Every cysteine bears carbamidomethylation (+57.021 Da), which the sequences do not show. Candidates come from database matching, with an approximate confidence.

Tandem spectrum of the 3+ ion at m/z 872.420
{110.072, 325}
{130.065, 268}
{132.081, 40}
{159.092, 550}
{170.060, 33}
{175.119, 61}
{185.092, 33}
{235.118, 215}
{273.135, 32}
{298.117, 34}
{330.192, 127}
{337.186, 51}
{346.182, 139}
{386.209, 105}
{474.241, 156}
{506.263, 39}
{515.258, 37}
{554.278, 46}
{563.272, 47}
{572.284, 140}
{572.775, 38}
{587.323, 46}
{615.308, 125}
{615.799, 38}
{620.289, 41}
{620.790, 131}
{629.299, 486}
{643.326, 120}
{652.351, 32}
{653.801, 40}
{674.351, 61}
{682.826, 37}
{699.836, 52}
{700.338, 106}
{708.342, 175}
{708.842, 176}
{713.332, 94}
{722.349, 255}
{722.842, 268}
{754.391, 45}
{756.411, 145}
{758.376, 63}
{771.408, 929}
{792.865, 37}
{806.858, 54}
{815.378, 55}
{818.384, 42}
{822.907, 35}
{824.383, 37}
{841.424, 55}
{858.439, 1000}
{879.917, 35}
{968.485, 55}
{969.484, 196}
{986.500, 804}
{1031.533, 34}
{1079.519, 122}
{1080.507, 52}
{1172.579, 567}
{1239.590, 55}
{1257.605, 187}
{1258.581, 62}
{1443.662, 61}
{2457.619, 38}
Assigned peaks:
- y1, 175.119
- y3, 346.182
- y4, 474.241
- y5, 587.323
- y6, 674.351
- y7, 771.408
- y7++, 386.209
- y8, 858.439
- y9, 986.500
- y10, 1172.579
- y22++, 1239.590
- b2, 235.118
- b5, 572.284
- b6, 643.326
- b7, 756.411
- b10++, 515.258
- b12, 1257.605
- b12++, 629.299
- b13, 1443.662
- b13++, 722.349
- b14++, 815.378
- y7-NH3, 754.391
- y8-NH3, 841.424
- y9-H2O, 968.485
- y9-NH3, 969.484
- b3-H2O, 330.192
- b5-H2O, 554.278
- b11-H2O++, 563.272
- b12-H2O++, 620.289
- b12-NH3++, 620.790
- b13-H2O++, 713.332
- b14-NH3++, 806.858
- internal SP, 185.092
- immonium H, 110.072
- immonium W, 159.092
Possible identities: {"HPISHAIDGTNNWWQSPSIQNGR": "99%"}
Molecular formula: C114H167N37O35
Cleavages seen: 16 of 22
Measured neutral mass: 2614.238 Da
Stretches of unproven order: I3-H5, D8-T10, N21-G22

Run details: The biological material was derived from Homo sapiens. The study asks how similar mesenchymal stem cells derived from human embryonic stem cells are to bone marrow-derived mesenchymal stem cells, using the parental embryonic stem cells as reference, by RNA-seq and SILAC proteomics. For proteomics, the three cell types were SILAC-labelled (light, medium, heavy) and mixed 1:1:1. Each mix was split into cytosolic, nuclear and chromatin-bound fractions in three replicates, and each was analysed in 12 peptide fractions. The sample: material: cultured cells; method: SILAC triplex (light, medium, heavy), Q Exactive HCD DDA; mixed cell types: embryonic stem cells, embryonic stem cell-derived MSC, bone marrow-derived MSC; extract: chromatin-bound protein fraction; fraction: 8. Digest: trypsin. Dissociation method: HCD.